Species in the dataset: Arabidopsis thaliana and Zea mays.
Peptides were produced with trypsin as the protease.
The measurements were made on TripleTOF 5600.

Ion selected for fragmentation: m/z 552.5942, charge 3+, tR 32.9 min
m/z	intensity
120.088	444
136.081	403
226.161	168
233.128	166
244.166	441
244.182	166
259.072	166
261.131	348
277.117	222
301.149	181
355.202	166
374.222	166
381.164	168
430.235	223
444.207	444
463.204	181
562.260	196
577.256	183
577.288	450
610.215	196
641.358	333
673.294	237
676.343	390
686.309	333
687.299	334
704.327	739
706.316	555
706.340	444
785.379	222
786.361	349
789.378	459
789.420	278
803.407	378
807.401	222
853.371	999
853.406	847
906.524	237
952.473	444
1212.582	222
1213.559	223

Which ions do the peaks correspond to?
ion	m/z
y2-H2O	226.161
y2	244.166
FE internal	277.117
y3-H2O	355.202
y4	430.235
b4	444.207
y5	577.256
a6	676.343
b6-H2O	686.309
b6-NH3	687.299
b6	704.327
y6	706.316
b7-H2O	785.379
b7-NH3	786.361
y7-CH4SO	789.378
b7	803.407
y7	853.371
y8	952.473
y10	1212.582

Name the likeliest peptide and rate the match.
IENSPYVFEM[Oxidation]GEPK
Estimated confidence: secure, 99%

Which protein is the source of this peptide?
Transmembrane 9 superfamily member (Zm00014a_011452, A0A8J8Y610, Zea mays), residues 87 to 100; the same sequence is also encoded elsewhere (other genes: 4).